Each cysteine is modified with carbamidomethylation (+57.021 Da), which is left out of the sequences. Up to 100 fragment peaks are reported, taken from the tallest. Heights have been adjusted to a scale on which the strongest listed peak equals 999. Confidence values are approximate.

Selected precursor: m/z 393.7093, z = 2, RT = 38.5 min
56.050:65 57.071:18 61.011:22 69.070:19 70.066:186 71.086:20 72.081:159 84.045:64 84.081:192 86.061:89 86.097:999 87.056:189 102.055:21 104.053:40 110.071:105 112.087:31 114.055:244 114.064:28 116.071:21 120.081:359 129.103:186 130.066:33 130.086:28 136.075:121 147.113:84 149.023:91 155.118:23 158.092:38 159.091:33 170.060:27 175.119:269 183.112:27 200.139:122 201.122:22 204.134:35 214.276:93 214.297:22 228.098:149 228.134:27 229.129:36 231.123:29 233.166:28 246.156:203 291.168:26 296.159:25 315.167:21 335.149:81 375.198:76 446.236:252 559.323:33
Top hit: (ac)-ANIAEAR
ID confidence: 0.99
Modifications: acetylation on the N-terminus
Calculated mass: 785.4032 Da
Explained intensity: 56%
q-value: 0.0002
Protein match: E2 ubiquitin-conjugating enzyme (DPMN_115969, A0A9D4QT42)
Residues: 2-8
Measured neutral mass: 785.404 Da
Residues the ladder does not order: none
Assignments:
| m/z | ion |
|---|---|
| 175.119 | y1 |
| 246.156 | y2 |
| 375.198 | y3 |
| 446.236 | y4 |
| 559.323 | y5 |
| 114.055 | b1 |
| 228.098 | b2 |
| 158.092 | y1-NH3 |
| 229.129 | y2-NH3 |
| 86.061 | a1 |
| 200.139 | int. NI-CO |
| 228.134 | int. NI |
| 84.045 | imm E-H2O |
| 86.097 | imm L/I |
| 87.056 | imm N |
| 102.055 | imm E |
| 112.087 | imm R-NH3 |

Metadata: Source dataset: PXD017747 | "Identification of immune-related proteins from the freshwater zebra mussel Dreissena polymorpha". This one is from Dreissena polymorpha. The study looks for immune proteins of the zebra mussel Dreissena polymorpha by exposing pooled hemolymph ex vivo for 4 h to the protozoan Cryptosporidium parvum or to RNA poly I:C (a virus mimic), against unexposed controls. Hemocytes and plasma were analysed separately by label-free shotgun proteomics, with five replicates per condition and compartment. enzyme=trypsin. The spectra were recorded on Q Exactive HF.